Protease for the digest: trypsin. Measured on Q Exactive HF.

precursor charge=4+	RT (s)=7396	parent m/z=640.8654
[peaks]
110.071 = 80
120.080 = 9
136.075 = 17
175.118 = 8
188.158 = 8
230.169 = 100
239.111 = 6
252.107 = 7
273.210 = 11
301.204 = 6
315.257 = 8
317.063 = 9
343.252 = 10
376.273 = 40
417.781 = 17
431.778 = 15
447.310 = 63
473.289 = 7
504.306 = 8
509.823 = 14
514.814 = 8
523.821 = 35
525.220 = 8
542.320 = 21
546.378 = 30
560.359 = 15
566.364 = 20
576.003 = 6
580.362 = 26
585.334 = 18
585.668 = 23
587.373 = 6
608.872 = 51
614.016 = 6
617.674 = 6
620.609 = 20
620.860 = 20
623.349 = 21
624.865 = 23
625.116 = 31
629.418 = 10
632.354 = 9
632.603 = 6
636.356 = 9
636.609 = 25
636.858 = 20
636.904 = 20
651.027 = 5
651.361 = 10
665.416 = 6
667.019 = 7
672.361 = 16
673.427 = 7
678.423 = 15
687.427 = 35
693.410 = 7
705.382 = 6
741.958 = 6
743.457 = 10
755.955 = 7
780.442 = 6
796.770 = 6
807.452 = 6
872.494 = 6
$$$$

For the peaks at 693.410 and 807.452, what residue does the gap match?
Subtraction gives 114.042, which matches the residue mass of asparagine (N) (114.043).

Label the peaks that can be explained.
y1+ +K(+229.16)	376.273
y2+ +A	447.310
y3+ +V	546.378
y4+ +M(+15.99)	693.410
y5+ +N	807.452
b1+ +(+229.16)-A	301.204
b4++ +GK(+229.16)F	431.778
b6++ +PS	523.821
b7++ +L	580.362
b8++ +L	636.904
b9++ +T	687.427
b10++ +H	755.955
b10+++	504.306
b11+++ +N	542.320
b12+++ +E	585.334
b13+++ +N	623.349
b14+++ +M(+15.99)	672.361
b15+++ +V	705.382
y4-CH4SO+	629.418
y5-CH4SO+	743.457
y6-CH4SO+	872.494
b6-H2O++	514.814
b9-H2O++	678.423
a1+	273.210
p-CH4SO++++	624.865
p-H2O++++	636.356
p-NH3++++	636.609
int. TH	239.111
int. HN	252.107
immonium H	110.071
immonium F	120.080
intact tag	230.169
b12+++ iso1	585.668
p-CH4SO++++ iso1	625.116
p-NH3++++ iso1	636.858

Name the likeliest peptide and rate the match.
- (+229.16)-AGK(+229.16)FPSLLTHNENM(+15.99)VAK(+229.16) (very strong)

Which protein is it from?
Large ribosomal subunit protein uL1 (Rpl10a, P53026, Mus musculus), residues 131 to 147 (shared; other genes: 1).

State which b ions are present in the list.
b1, b4, b6, b7, b8, b9, b10, b11, b12, b13, b14 and b15.